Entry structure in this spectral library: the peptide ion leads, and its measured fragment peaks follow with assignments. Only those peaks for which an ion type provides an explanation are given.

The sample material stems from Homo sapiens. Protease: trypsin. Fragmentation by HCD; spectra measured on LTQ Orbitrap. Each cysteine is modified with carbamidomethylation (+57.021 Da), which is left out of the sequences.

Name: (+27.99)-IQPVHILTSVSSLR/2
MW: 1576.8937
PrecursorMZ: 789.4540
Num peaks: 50
110.0711 15 imm(H)
114.0912 7 a1
142.0860 7 b1
169.1335 15 internal PV-CO
175.1190 6 y1
197.1280 4 internal PV
223.1558 6 internal HI-CO
237.1351 2 internal VH
242.1503 6 a2
251.1506 7 internal HI
252.1346 7 b2-H2O
270.1454 36 b2
334.1882 13 internal PVH
364.2339 2 internal HIL
367.1984 15 b3
375.2375 2 y3
438.2727 5 a4
447.2726 8 internal PVHI
448.2584 4 b4-H2O
462.2689 8 y4
466.2675 11 b4
556.8268 59 y10^2+
560.3546 5 internal PVHIL
561.3389 4 y5
575.3297 11 a5
585.3183 2 b5-H2O
586.3019 2 b5-NH3
603.3269 43 b5
606.3594 4 y11^2+
645.8813 6 y12-H2O^2+
648.3702 18 y6
654.8875 72 y12^2+
688.4142 3 a6
699.3834 2 b6-NH3
709.9117 5 y13-H2O^2+
710.4076 13 y13-NH3^2+
716.4109 26 b6
731.4097 2 y7-H2O
749.4172 33 y7
780.4515 18 p-H2O^2+
780.9473 32 p-NH3^2+
829.4931 10 b7
862.5021 100 y8
930.5419 3 b8
975.5862 73 y9
1095.6218 2 y10-NH3
1098.6326 3 b10-H2O
1112.6459 63 y10
1211.7095 12 y11
1308.7660 46 y12
ID confidence: 85%